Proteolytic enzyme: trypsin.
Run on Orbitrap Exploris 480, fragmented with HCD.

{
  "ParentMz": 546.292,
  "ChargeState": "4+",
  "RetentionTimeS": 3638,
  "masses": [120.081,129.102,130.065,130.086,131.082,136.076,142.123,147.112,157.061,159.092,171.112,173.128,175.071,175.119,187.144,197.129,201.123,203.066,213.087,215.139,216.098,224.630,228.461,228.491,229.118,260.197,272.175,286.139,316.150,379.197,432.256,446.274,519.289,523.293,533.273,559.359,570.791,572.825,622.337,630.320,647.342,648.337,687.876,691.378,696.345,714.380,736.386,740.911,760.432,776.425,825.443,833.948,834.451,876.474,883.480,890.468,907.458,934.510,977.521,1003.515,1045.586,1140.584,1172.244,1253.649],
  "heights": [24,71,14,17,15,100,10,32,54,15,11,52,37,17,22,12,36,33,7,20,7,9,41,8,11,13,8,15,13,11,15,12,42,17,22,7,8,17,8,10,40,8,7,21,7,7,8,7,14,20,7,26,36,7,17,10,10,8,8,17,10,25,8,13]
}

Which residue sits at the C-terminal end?
R (arginine).

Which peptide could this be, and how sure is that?
SDLTVDAVKLHNELQSGSLR
Match confidence: 0.99
Close rivals: none

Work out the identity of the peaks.
519.29 [y5+] | 647.34 [y6+] | 175.07 [a2+] | 834.45 [y15++ iso1] | 203.07 [b2+] | 833.95 [y15++] | 1140.58 [y10+] | 691.38 [y12++] | 776.43 [y14++] | 175.12 [y1+] | 1003.52 [y9+] | 883.48 [y16++] | 286.14 [internal-VDA] | 432.26 [y4+] | 760.43 [y7+] | 316.15 [b3+] | 1253.65 [y11+] | 630.32 [y6-NH3+] | 570.79 [y10++] | 740.91 [y13++] | 825.44 [y15-NH3++]
Likely interfering peptide: KYSPGYNTEVGDKWIWLK (4+), giving 147.11 [y1+] | 260.20 [y2+] | 379.20 [b3+] | 446.27 [y3+] | 533.27 [b5+] | 559.36 [y4+] | 1045.59 [y8+]